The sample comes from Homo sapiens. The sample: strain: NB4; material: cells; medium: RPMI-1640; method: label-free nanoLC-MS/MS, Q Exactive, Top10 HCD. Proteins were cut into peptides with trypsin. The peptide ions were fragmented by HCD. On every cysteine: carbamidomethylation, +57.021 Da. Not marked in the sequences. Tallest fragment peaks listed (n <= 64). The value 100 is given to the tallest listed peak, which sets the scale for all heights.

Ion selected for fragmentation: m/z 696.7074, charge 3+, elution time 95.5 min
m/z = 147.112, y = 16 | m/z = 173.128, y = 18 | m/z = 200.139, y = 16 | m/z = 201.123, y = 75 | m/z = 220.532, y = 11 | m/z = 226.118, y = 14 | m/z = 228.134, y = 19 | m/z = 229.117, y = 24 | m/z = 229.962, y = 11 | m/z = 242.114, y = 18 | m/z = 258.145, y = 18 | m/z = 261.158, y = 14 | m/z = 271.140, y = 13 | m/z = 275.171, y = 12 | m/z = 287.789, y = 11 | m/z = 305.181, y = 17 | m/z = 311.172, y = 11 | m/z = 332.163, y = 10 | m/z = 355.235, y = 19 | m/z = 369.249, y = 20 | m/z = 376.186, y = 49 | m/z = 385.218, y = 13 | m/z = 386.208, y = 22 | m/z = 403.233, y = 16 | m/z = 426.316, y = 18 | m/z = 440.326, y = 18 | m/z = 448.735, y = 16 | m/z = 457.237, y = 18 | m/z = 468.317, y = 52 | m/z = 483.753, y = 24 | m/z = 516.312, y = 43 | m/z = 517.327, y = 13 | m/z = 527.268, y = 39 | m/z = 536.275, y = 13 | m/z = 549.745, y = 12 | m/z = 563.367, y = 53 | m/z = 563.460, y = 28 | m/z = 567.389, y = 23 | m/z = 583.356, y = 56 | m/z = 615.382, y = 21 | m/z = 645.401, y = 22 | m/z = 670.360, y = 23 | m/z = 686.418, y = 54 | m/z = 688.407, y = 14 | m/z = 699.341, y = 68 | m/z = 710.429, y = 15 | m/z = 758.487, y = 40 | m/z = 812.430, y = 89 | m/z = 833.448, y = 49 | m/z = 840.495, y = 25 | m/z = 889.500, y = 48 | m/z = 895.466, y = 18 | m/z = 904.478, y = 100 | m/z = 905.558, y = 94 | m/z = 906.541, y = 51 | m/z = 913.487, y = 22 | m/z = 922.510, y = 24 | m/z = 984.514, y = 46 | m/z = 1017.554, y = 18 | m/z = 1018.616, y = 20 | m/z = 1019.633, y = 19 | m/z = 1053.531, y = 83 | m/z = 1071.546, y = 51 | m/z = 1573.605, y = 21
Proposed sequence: NRALEDITASIAM(ox)AVIQQK - 0.99
Modifications: oxidation on M13
Chemical formula: C88H154N26O30S
Error: -2.0 ppm
Explained intensity: 52%
Bonds covered: 13 of 18
Organism: Homo sapiens
Precursor neutral mass: 2087.100 Da
Residues the ladder does not order: N1-D6
Fragment annotation:
y1+	147.112
internal SI-CO	173.128
internal SI	201.123
internal DI	229.117
y2-NH3+	258.145
y2+	275.171
internal IAM(ox)	332.163
y3-H2O+	385.218
y3-NH3+	386.208
y3+	403.233
b8-NH3++	448.735
b8++	457.237
b9-H2O++	483.753
y4+	516.312
b10-H2O++	527.268
b10++	536.275
y5+	615.382
y6+	686.418
b6+	699.341
b7+	812.430
y7+	833.448
y8-CH4SO+	840.495
b8-H2O+	895.466
y8+	904.478
b8+	913.487
b9+	984.514
b10-H2O+	1053.531
b10+	1071.546